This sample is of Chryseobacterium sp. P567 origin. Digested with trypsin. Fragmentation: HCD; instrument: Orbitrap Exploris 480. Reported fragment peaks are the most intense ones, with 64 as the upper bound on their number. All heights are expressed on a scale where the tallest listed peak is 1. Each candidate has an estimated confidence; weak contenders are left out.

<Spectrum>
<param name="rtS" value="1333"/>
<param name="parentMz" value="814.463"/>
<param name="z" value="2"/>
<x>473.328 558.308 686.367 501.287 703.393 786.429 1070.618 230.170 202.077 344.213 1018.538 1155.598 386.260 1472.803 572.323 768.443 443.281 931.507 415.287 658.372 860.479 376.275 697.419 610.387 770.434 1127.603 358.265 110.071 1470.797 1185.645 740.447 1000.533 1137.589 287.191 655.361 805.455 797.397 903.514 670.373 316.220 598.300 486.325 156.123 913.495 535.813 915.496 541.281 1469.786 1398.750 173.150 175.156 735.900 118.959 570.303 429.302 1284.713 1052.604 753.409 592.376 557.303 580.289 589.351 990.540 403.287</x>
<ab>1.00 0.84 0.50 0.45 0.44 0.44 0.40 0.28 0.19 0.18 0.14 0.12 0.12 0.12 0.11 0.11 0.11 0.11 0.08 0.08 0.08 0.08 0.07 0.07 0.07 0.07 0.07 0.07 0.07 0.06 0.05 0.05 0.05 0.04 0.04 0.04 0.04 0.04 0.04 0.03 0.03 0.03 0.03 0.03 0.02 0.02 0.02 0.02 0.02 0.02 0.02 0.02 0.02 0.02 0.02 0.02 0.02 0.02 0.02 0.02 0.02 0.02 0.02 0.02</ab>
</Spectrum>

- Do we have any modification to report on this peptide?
  Yes; a TMT 6/10/11-plex tag on the N-terminus and a TMT 6/10/11-plex tag on K10.

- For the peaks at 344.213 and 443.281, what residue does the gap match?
  Observed 99.068, residue mass 99.068, matched to valine (V).

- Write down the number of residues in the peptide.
  Residues: 10.

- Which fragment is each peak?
  H immonium (110.071), intact tag (230.170), a1+ (316.220), b1+ (344.213), y1-H2O+ (358.265), y1+ (376.275), a2+ (415.287), b2+ (443.281), y2+ (473.328), y7++ (535.813), b3-NH3+ (541.281), b3+ (558.308), y3-H2O+ (592.376), int(PIYSH) (598.300), y3+ (610.387), b4+ (655.361), y4+ (697.419), a5+ (740.447), b5+ (768.443), p-H2O++ (805.455), y5+ (860.479), a6+ (903.514), b6-H2O+ (913.495), b6+ (931.507), a7+ (990.540), b7-H2O+ (1000.533), b7+ (1018.538), y7-H2O+ (1052.604), y7+ (1070.618), a8+ (1127.603), b8-H2O+ (1137.589), b8+ (1155.598), y8+ (1185.645), y9+ (1284.713)

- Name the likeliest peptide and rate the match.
  - (+229.16)-NVDPIYSHPK(+229.16) (99%)

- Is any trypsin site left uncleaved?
  Zero.

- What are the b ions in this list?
  b1, b2, b3, b4, b5, b6, b7 and b8.

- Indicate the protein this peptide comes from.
  4Fe-4S dicluster domain-containing protein (EU348_18225, A0A411DRM4, Chryseobacterium indologenes), residues 397 to 406; number of other genes with the same peptide: 1.